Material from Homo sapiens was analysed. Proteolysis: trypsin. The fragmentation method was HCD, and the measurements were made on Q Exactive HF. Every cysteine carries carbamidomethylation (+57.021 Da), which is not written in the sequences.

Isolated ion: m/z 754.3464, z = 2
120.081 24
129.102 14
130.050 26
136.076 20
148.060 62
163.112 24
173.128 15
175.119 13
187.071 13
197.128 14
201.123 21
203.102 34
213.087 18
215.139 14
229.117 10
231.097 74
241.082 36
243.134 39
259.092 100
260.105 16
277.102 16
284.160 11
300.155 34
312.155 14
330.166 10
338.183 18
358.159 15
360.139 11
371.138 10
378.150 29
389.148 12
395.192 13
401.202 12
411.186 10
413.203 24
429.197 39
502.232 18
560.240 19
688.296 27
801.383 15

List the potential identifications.
ADLEMQIESLTEE (very high, 99%)

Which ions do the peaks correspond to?
ion	m/z
y2-H2O	259.092
internal TE	231.097
y1	148.060
internal LE	243.134
b4	429.197
internal TE-CO	203.102
b3	300.155
y3	378.150
b6	688.296
y1-H2O	130.050
internal SL	201.123
b5	560.240
internal TE-H2O	213.087
internal LEMQ	502.232
y2	277.102
internal MQ	260.105
internal DLE	358.159
internal SL-CO	173.128
b7	801.383
internal LT-H2O	197.128
internal IES-H2O	312.155
internal LT	215.139
b2	187.071
internal EMQ	389.148
a4	401.202
y3-H2O	360.139
internal EMQ-H2O	371.138
b4-H2O	411.186
internal DL	229.117
internal IES	330.166